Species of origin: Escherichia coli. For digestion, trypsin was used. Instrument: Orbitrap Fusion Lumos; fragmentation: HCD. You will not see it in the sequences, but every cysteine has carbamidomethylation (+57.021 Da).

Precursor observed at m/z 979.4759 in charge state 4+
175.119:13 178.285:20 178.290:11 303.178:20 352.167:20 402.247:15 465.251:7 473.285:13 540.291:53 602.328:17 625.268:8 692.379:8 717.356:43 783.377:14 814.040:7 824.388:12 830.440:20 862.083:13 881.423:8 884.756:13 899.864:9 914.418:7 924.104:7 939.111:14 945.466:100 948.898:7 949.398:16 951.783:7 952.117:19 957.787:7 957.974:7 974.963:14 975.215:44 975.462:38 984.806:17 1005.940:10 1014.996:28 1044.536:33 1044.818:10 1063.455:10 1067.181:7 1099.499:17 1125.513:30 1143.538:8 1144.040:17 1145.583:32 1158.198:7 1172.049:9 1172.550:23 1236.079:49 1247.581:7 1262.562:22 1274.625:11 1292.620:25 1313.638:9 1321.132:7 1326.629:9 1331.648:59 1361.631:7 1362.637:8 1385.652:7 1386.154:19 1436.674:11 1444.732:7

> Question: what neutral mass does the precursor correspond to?
3913.874 Da [(m/z − 1.00728) × 4].

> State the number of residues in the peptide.
Residues: 36.

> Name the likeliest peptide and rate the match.
GFFLQVEGASIDKQDHAANPCGQIGETVDLDEAVQR
ID confidence: confident, 99%
Alternatives: n/a

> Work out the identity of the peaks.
[(175.12, "y_1"), (303.18, "y_2"), (352.17, "b_3"), (402.25, "y_3"), (465.25, "b_4"), (473.29, "y_4"), (602.33, "y_5"), (692.38, "b_6"), (717.36, "y_6"), (824.39, "b_23^3"), (830.44, "y_7"), (862.08, "b_24^3"), (924.10, "b_26^3"), (945.47, "y_8"), (957.79, "b_27^3"), (957.97, "b_18^2"), (974.96, "prec-H2O^4"), (975.22, "prec-NH3^4"), (975.46, "prec-NH3^4 isotope"), (1015.00, "b_19^2"), (1044.54, "y_9"), (1143.54, "b_21^2"), (1144.04, "b_21^2 isotope"), (1145.58, "y_10"), (1172.05, "b_22^2"), (1172.55, "b_22^2 isotope"), (1236.08, "b_23^2"), (1274.63, "y_11"), (1292.62, "b_24^2"), (1313.64, "y_12-H2O"), (1321.13, "b_25^2"), (1331.65, "y_12"), (1385.65, "b_26^2"), (1386.15, "b_26^2 isotope"), (1444.73, "y_13")]

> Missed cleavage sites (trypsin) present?
Missed sites: 1, after K13.

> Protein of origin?
Alkaline phosphatase (phoA, P00634), residues 338 to 373 (not unique: other genes encoding it, 1).

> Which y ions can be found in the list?
y1, y2, y3, y4, y5, y6, y7, y8, y9, y10, y11, y12 and y13.

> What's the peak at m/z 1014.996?
The peak at m/z 1014.996 comes from b_19^2, that is, the first 19 residues (GFFLQVEGASIDKQDHAAN), charge 2+.